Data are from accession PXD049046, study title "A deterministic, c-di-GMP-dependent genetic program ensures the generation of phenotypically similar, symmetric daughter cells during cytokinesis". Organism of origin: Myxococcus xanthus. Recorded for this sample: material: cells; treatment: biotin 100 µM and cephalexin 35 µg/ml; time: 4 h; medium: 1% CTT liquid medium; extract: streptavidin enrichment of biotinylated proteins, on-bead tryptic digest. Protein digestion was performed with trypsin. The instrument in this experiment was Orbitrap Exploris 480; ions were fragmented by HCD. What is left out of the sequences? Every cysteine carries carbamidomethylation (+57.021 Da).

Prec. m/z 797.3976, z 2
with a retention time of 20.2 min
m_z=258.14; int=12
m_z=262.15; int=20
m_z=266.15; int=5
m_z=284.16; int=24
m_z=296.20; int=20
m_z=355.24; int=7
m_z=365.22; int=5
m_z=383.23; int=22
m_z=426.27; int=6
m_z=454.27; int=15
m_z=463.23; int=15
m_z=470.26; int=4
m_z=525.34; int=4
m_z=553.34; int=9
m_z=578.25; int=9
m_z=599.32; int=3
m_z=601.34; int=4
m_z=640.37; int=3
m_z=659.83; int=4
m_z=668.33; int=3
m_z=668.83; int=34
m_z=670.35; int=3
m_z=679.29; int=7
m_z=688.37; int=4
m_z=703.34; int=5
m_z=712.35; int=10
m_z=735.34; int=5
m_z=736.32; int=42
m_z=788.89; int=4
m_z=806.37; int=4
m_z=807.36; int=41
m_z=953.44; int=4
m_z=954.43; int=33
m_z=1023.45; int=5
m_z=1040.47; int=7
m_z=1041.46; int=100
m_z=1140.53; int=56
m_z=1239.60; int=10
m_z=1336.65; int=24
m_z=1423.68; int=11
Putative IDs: {"AVSPVVSFAGTN(deam)SNSR": "more likely than not", "AVSPVVSFAGTNSN(deam)SR": "less likely"}
The doubt is over which residue is modified.
Precursor neutral mass: 1592.781 Da
Assigned peaks, taking the likeliest candidate:
m_z=258.14; int=12; ann=b3
m_z=262.15; int=20; ann=y2
m_z=266.15; int=5; ann=int(VSP-H2O)
m_z=284.16; int=24; ann=int(VSP)
m_z=296.20; int=20; ann=int(PVV)
m_z=355.24; int=7; ann=n/a
m_z=365.22; int=5; ann=n/a
m_z=383.23; int=22; ann=int(VSPV)
m_z=426.27; int=6; ann=a5
m_z=454.27; int=15; ann=b5
m_z=463.23; int=15; ann=y4
m_z=470.26; int=4; ann=n/a
m_z=525.34; int=4; ann=a6
m_z=553.34; int=9; ann=b6
m_z=578.25; int=9; ann=y5
m_z=599.32; int=3; ann=n/a
m_z=601.34; int=4; ann=int(PVVSFA)
m_z=640.37; int=3; ann=b7
m_z=659.83; int=4; ann=y13-H2O++
m_z=668.33; int=3; ann=n/a
m_z=668.83; int=34; ann=y13++
m_z=670.35; int=3; ann=n/a
m_z=679.29; int=7; ann=y6
m_z=688.37; int=4; ann=n/a
m_z=703.34; int=5; ann=y14-H2O++
m_z=712.35; int=10; ann=y14++
m_z=735.34; int=5; ann=n/a
m_z=736.32; int=42; ann=y7
m_z=788.89; int=4; ann=precursor-NH3++
m_z=806.37; int=4; ann=n/a
m_z=807.36; int=41; ann=y8
m_z=953.44; int=4; ann=n/a
m_z=954.43; int=33; ann=y9
m_z=1023.45; int=5; ann=y10-H2O
m_z=1040.47; int=7; ann=n/a
m_z=1041.46; int=100; ann=y10
m_z=1140.53; int=56; ann=y11
m_z=1239.60; int=10; ann=y12
m_z=1336.65; int=24; ann=y13
m_z=1423.68; int=11; ann=y14